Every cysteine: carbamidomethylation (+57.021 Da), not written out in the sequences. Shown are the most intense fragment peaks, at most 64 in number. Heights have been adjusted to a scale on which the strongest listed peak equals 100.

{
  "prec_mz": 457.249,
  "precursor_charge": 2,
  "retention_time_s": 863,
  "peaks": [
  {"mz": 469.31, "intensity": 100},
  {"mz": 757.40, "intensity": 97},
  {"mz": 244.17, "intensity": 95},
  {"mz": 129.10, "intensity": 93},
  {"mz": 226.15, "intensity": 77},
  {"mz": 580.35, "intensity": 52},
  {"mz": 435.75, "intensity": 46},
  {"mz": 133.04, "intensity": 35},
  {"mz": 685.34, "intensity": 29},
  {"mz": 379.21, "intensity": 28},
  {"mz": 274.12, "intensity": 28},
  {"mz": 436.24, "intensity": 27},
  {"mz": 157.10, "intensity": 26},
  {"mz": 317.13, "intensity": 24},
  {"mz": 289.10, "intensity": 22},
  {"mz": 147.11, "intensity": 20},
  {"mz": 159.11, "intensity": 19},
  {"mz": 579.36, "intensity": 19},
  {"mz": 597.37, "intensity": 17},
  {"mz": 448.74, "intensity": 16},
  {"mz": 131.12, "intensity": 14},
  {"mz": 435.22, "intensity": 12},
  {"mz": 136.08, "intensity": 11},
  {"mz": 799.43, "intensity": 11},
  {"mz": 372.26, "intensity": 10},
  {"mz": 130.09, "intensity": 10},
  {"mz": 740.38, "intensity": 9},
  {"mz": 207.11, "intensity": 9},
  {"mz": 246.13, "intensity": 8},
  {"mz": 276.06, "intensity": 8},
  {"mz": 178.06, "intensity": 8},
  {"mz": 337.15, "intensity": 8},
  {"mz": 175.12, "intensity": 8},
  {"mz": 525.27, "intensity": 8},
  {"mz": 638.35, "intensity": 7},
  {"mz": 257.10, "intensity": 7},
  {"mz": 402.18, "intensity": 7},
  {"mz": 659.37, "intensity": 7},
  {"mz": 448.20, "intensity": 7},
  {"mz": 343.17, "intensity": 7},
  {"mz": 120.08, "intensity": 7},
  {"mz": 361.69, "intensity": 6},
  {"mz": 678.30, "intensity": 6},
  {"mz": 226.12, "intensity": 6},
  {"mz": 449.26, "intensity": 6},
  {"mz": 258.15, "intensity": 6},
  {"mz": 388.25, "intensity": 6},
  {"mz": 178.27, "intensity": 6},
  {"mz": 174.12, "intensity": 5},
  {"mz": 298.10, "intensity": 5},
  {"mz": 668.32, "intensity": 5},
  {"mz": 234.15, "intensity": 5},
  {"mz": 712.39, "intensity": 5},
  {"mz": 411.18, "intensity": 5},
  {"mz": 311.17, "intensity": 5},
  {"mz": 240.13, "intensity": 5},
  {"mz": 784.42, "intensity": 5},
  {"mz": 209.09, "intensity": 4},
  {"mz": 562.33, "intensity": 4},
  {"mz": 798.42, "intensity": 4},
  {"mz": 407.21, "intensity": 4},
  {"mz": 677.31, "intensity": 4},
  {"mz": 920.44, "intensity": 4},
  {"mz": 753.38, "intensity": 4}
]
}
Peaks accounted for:
  147.11 y1+ +K
  244.17 y2+ +P
  372.26 y3+ +K
  469.31 y4+ +P
  597.37 y5+ +Q
  757.40 y6+ +C
  379.21 y6++
  157.10 b1+ +(+43.01)-L
  317.13 b2+ +C
  130.09 y1-NH3+
  226.15 y2-H2O+
  580.35 y5-NH3+
  740.38 y6-NH3+
  129.10 a1+
  448.74 precursor-NH3++
  226.12 int(QP)
  289.10 int(CQ)
  133.04 Imm-C(cam)
Possible peptides:
- (+43.01)-LCQPKPK	85%
- something unlisted	15%
Monoisotopic mass: 912.4851 Da; Share of listed intensity explained: 63%; Cleavages seen: 6 of 6

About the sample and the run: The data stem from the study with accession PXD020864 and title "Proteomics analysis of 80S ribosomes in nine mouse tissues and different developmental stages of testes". Sampled organism(s): Mus musculus. Sample details: material: kidney; time: adult; extract: 80S ribosome (monosome) proteins. Digest: trypsin. The instrument was Orbitrap Fusion Lumos, and the fragmentation method was HCD.